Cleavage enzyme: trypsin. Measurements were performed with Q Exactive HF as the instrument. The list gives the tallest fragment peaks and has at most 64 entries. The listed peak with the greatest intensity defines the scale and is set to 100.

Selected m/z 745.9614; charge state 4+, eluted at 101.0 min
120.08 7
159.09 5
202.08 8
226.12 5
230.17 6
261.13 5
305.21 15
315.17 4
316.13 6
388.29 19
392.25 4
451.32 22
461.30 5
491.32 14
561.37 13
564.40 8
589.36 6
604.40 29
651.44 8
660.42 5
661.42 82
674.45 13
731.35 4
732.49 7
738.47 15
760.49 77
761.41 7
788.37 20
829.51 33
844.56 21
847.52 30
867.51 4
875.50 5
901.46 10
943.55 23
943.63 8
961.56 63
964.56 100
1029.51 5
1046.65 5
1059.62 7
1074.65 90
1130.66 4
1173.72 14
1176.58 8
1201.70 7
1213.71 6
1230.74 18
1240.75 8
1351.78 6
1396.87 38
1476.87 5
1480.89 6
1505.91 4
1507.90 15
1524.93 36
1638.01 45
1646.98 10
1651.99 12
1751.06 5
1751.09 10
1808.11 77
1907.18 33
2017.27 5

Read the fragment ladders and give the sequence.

The neutral mass calculated from the precursor m/z 745.9614 and charge 4+ is 2979.816 Da.

y-ion ladder, read starting at the C-terminus, from H2O plus a proton (19.018):
y1 451.32: +432.30 = K(+304.21)
y2 564.40: +113.08 = L/I
y3 651.44: +87.04 = S
y4 738.47: +87.03 = S
y5 867.51: +129.04 = E
y6 964.56: +97.05 = P
y7 1396.87: +432.31 = K(+304.21)
y8 1524.93: +128.06 = Q
y9 1638.01: +113.08 = L/I
y10 1751.09: +113.08 = L/I
y11 1808.11: +57.02 = G
y12 1907.18: +99.07 = V
From: last y ion; to: whole peptide (MH+); difference: 1073.64 = residues not identified by this step

b ladder, read from the N-terminal end, beginning with a proton (1.007):
b1 392.25: +391.24 = S with the terminal +304.21
b2 491.32: +99.07 = V
b3 604.40: +113.08 = L/I
b4 661.42: +57.02 = G
b5 760.49: +99.07 = V
b6 847.52: +87.03 = S
b7 961.56: +114.04 = N
b8 1074.65: +113.09 = L/I
b9 1173.72: +99.07 = V
b10 1230.74: +57.02 = G
b ion 2017.27: +786.53 = residues not identified by this step

The sequence assigned to this spectrum is [+304.2071]-SVLGVSNLVGILQK[+304.2071]PESSLK[+304.2071], and its computed mass is 2979.815 Da. These steps cannot tell L from I.

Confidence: 99%
Matched peaks: SN internal at 202.08, whole tag at 305.21, SNL internal at 315.17, b1 at 392.25, y1 at 451.32, b2 at 491.32, QK[+304.2071] internal at 561.37, y2 at 564.40, b3 at 604.40, y3 at 651.44, b4 at 661.42, LQK[+304.2071] internal at 674.45, a5 at 732.49, y4 at 738.47, b5 at 760.49, b6-H2O at 829.51, b6 at 847.52, y5 at 867.51, b7-H2O at 943.55, b7 at 961.56, y6 at 964.56, a8 at 1046.65, b8 at 1074.65, b9 at 1173.72, b10-NH3 at 1213.71, b10 at 1230.74, y7 at 1396.87, y8-NH3 at 1507.90, y8 at 1524.93, y9 at 1638.01, y10 at 1751.09, y11 at 1808.11, y12 at 1907.18, b14 at 2017.27